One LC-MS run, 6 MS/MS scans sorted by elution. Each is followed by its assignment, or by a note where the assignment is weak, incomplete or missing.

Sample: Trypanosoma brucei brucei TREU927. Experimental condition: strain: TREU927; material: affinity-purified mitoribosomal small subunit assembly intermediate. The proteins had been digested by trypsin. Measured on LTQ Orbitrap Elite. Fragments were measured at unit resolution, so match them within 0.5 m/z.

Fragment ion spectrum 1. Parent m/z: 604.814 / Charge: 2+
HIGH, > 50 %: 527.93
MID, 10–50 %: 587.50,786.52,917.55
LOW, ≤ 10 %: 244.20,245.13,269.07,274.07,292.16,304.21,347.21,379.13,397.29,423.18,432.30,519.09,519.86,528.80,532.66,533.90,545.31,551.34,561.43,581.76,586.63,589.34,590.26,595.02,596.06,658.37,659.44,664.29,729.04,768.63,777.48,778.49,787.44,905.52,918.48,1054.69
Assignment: GPHMQLLQER (confidence 99%)
Matched intensity: 75%
Taxon: Trypanosoma brucei
Annotated peaks:
527.93  y8++
917.55  y7+
786.52  y6+
596.06  prec-H2O++
658.37  y5+
545.31  y4+
274.07  b3-H2O+
432.30  y3+
777.48  b7+
787.44  y6+ isotope
918.48  y7+ isotope
551.34  b5+
423.18  b4+
664.29  b6+
292.16  b3+
659.44  y5+ isotope
905.52  b8+
304.21  y2+
778.49  b7+ isotope

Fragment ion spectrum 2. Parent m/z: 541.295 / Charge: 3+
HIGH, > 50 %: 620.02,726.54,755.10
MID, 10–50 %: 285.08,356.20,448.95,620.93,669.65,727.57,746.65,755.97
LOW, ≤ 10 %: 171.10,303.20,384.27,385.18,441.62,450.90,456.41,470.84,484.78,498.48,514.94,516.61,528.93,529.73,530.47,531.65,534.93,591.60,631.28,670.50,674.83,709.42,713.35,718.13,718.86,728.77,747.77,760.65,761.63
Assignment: LGNVGWVYTITDKR (confidence 99%)
Matched intensity: 70%
Taxon: Trypanosoma brucei
Annotated peaks:
620.02  y10++
726.54  y12++ or b7+
755.10  y13++
356.20  a4+
669.65  y11++
448.95  y7++
285.08  b3+
591.60  y9++
384.27  b4+
303.20  y2+
498.48  y8++
171.10  b2+
385.18  b4+ isotope

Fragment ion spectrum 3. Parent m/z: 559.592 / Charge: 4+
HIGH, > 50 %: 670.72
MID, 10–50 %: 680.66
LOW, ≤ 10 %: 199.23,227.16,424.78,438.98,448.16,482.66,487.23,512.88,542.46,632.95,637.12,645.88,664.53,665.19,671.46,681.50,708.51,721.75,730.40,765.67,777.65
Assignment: LIIRPIAVSFTVLEDKPPVK (confidence 90%)
Matched intensity: 90%
Taxon: Trypanosoma brucei
Annotated peaks:
670.72  y18+++
680.66  y12++
708.51  y19+++
199.23  a2+
671.46  y12-H2O++
227.16  b2+
637.12  y11++
487.23  y13+++
730.40  y13++
438.98  b8++
777.65  b7+

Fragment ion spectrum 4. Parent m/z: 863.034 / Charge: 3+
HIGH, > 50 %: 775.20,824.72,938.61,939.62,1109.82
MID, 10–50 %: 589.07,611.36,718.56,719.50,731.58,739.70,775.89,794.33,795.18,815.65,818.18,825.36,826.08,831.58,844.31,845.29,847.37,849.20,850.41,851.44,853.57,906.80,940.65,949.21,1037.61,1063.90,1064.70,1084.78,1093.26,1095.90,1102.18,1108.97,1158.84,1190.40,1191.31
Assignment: NSEMTQGPVDYSQLDM(+15.99)WGEMPR (confidence 90%)
Matched intensity: 22%
Taxon: Trypanosoma brucei
Annotated peaks:
775.20  y6+
1093.26  b19++
949.21  y16++
1037.61  y8+
1158.84  b20++
775.89  b14++
1063.90  y18++
589.07  y5+
906.80  b16++

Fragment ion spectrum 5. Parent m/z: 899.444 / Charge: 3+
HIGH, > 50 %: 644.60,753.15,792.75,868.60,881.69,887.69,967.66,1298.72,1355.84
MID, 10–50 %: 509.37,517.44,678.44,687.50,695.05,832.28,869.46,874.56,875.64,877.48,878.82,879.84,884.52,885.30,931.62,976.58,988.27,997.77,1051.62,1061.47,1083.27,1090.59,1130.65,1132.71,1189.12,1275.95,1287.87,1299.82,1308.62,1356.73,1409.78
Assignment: ALTDQTC(+57.02)EFIETPTLDSSAVEQLK (confidence 60%); anything else (confidence 40%)
Annotated peaks:
644.60  y12++
1308.62  b11+
1275.95  b23++
976.58  y9+
1090.59  b20++
1287.87  y12+
1409.78  b12+
695.05  y13++
517.44  y4+
687.50  y6+

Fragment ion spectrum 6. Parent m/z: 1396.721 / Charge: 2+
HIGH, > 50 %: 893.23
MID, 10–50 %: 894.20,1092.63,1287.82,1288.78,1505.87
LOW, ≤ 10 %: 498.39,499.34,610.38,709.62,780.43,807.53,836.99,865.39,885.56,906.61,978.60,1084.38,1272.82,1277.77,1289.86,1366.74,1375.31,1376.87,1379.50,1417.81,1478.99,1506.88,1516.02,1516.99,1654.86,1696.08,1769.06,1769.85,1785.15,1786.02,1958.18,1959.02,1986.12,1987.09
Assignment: YFVAEVPSDIRVEGPQVVPLQYMR (confidence 90%)
Matched intensity: 67%
Taxon: Trypanosoma brucei
Annotated peaks:
893.23  y15++
1287.82  y11+
1505.87  b13+
1288.78  y11+ isotope
807.53  y6+
1506.88  b13+ isotope
1376.87  b12+
1786.02  y15+ isotope
1986.12  b18+
1958.18  a18+
1785.15  y15+
610.38  b5+
1516.02  y13+
1277.77  b11+
906.61  y7+
1516.99  y13+ isotope